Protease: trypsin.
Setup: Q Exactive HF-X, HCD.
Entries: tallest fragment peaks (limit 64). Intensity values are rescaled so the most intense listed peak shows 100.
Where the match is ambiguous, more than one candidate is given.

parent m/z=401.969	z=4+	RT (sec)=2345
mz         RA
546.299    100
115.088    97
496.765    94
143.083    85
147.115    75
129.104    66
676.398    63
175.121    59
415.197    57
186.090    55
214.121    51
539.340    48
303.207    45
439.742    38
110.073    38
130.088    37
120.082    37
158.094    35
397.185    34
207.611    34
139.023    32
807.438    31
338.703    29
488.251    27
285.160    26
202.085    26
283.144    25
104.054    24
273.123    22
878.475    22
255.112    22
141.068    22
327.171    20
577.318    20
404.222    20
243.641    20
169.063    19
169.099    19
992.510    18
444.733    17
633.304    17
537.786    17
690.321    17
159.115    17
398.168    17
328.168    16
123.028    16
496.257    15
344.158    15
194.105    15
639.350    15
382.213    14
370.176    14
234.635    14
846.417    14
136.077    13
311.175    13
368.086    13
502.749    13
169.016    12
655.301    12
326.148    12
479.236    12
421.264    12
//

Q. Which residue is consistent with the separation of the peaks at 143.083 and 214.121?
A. The separation is 71.038, consistent with alanine (A) at residue mass 71.037.

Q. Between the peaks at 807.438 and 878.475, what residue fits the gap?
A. The two peaks differ by 71.037; this matches alanine (A), residue mass 71.037.

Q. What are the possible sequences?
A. AAANSVVNAMHHVGVK
Match probability: 0.99

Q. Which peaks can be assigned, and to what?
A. 147.115 is y1, 303.207 is y3, 539.340 is y5, 676.398 is y6, 338.703 is y6^2+, 807.438 is y7, 404.222 is y7^2+, 878.475 is y8, 439.742 is y8^2+, 496.765 is y9^2+, 546.299 is y10^2+, 639.350 is y12^2+, 143.083 is b2, 214.121 is b3, 328.168 is b4, 415.197 is b5, 129.104 is y1-H2O, 130.088 is y1-NH3, 488.251 is y9-NH3^2+, 537.786 is y10-NH3^2+, 397.185 is b5-H2O, 398.168 is b5-NH3, 496.257 is b6-H2O, 115.088 is a2, 158.094 is int. AN-CO, 186.090 is int. AN, 202.085 is int. NS, 255.112 is int. ANS-H2O, 273.123 is int. ANS, 285.160 is int. VNA, 344.158 is int. AANS, 104.054 is imm(M), 110.073 is imm(H)

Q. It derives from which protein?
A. NAD(P)H-binding protein (C122C_0846, A0A9Q3XVR1, Leuconostoc gasicomitatum), residues 74 to 89.

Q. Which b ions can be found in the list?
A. b2, b3, b4 and b5.

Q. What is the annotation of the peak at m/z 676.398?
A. m/z 676.398 is assigned as y6, that is, the last 6 residues (HHVGVK), charge 1+.

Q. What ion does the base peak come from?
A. The ion y10^2+ gives the peak at m/z 546.299; it corresponds to the last 10 residues (VNAMHHVGVK), charge 2+.